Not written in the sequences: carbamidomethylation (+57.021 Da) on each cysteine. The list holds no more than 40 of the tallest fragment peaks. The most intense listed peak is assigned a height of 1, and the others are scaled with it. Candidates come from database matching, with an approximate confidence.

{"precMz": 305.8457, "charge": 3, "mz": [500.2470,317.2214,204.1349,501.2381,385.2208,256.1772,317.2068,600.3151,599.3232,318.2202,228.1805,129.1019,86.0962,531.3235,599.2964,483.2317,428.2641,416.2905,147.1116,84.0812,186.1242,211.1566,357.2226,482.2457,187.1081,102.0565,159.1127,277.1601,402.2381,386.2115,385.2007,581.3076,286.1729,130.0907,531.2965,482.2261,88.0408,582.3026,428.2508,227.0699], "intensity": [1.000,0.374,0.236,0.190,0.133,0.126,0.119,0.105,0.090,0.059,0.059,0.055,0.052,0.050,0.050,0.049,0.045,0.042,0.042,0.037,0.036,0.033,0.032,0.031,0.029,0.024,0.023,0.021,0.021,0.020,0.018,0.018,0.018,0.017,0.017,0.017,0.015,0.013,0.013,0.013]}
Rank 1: RVEDVLGK (99%)
Theoretical neutral mass: 914.5185 Da | Bond coverage: 6 of 7 | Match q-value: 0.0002 | Source protein: Cytoplasmic dynein 1 heavy chain 1 (DYNC1H1, Q14204) | Location: 664-671 | Taxon: Homo sapiens | Neutral mass: 914.515 Da | Order not shown by the fragments: R1-V2
Matched peaks:
  147.1116 y1+
  204.1349 y2+
  317.2214 y3+
  159.1127 y3++
  416.2905 y4+
  531.3235 y5+
  256.1772 b2+
  385.2208 b3+
  500.2470 b4+
  599.3232 b5+
  129.1019 y1-H2O+
  186.1242 y2-H2O+
  187.1081 y2-NH3+
  581.3076 b5-H2O+
  228.1805 a2+
  357.2226 a3+
  84.0812 immonium K-NH3
  86.0962 immonium L/I
  88.0408 immonium D
  102.0565 immonium E

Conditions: Sample origin: Homo sapiens. Conditions of this sample: strain: TIG-120; material: dermal fibroblast cells. Digestion enzyme: trypsin. The mass spectrometer was TripleTOF 5600.